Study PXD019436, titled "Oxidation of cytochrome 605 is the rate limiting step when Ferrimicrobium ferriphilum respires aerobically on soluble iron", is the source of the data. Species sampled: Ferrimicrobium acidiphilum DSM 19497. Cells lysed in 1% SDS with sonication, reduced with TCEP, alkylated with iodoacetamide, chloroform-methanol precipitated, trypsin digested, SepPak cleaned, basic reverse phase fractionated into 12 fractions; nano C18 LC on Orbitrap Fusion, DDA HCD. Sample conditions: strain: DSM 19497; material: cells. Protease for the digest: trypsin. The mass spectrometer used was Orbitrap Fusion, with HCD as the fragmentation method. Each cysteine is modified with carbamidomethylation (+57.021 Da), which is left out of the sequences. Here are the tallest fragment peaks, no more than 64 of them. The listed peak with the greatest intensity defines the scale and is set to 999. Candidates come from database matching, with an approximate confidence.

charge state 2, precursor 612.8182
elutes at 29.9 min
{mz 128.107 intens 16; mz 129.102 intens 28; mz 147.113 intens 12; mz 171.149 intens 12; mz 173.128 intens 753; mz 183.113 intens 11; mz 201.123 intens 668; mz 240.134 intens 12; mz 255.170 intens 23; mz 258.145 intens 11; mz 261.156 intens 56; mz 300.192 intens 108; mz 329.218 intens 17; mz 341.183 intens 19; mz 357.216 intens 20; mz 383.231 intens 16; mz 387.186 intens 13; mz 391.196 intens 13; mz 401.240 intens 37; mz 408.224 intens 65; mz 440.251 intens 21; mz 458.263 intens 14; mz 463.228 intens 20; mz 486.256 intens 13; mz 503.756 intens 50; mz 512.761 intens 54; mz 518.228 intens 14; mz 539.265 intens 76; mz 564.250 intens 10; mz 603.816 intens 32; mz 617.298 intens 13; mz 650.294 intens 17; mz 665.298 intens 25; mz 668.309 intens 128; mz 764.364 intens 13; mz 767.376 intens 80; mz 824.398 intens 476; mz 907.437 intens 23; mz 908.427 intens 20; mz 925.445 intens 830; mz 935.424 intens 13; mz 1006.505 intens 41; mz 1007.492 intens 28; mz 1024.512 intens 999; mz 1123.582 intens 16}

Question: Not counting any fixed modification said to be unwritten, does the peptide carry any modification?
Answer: No, nothing to report.

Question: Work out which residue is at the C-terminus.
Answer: That is lysine (K).

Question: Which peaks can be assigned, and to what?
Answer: 147.113 is y1 | 261.156 is y2 | 408.224 is y3 | 539.265 is y4 | 668.309 is y5 | 767.376 is y6 | 824.398 is y7 | 925.445 is y8 | 463.228 is y8++ | 1024.512 is y9 | 512.761 is y9++ | 1123.582 is y10 | 201.123 is b2 | 300.192 is b3 | 401.240 is b4 | 458.263 is b5 | 129.102 is y1-H2O | 391.196 is y3-NH3 | 650.294 is y5-H2O | 907.437 is y8-H2O | 908.427 is y8-NH3 | 1006.505 is y9-H2O | 1007.492 is y9-NH3 | 503.756 is y9-H2O++ | 183.113 is b2-H2O | 383.231 is b4-H2O | 440.251 is b5-H2O | 173.128 is a2 | 603.816 is p-H2O++ | 240.134 is int(VTG-H2O) | 258.145 is int(VTG) | 357.216 is int(VVTG) | 387.186 is int(TGVE)

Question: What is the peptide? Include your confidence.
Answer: TVVTGVEMFNK
Reliability: 0.99